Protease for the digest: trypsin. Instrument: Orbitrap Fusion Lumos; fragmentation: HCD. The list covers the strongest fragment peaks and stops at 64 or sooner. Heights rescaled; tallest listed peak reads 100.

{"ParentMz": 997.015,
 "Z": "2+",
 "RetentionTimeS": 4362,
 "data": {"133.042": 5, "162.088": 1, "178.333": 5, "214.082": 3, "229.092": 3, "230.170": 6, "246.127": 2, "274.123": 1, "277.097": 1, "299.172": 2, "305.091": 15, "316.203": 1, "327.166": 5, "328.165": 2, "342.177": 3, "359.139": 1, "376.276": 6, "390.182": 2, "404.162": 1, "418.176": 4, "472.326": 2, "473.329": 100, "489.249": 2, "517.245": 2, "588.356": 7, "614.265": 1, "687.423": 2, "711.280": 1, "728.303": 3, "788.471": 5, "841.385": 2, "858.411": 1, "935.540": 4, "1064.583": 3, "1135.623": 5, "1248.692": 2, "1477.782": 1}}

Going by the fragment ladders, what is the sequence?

The precursor m/z of 997.015 at charge 2+ translates to a neutral mass of 1992.015 Da.

y ions, from the C-terminus, starting at water plus a proton (19.018):
y1 376.276: +357.258 = K(+229.16)
y2 473.329: +97.053 = P
y3 588.356: +115.027 = D
y4 687.423: +99.067 = V
y5 788.471: +101.048 = T
y6 935.540: +147.069 = F
y7 1064.583: +129.043 = E
y8 1135.623: +71.040 = A
MH+ - last y ion: 857.40 = residues left unassigned

Beginning at a proton (1.007), read the b ions from the N-terminus:
b ion 305.091: +304.084 = residues left unassigned
b ion 418.176: +113.085 = L/I
b ion 517.245: +99.069 = V
b ion 858.411: +341.166 = residues left unassigned

Combined: (304.084 Da)LV(341.166 Da)AEFTVDPK[+229.1629]. These steps give only the mass of each gap. L stands for leucine or isoleucine, which have the same mass.

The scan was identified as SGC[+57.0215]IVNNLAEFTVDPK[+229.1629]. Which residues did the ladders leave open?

304.084 = SGC[+57.0215] (calculated 304.084)
341.166 = NNL (calculated 341.170)
Calculated mass 1992.019 Da; observed 1992.015 Da.

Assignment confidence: 99%
Ion assignments: imm C(cam) at 133.042, NN internal at 229.092, intact tag at 230.170, C[+57.0215]I-28 internal at 246.127, C[+57.0215]I internal at 274.123, a3 at 277.097, NLA internal at 299.172, b3 at 305.091, NNL internal at 342.177, y1 at 376.276, a4 at 390.182, b4 at 418.176, y2 at 473.329, a5 at 489.249, b5 at 517.245, y3 at 588.356, b6-17 at 614.265, y4 at 687.423, b7-17 at 728.303, y5 at 788.471, b8-17 at 841.385, b8 at 858.411, y6 at 935.540, y7 at 1064.583, y8 at 1135.623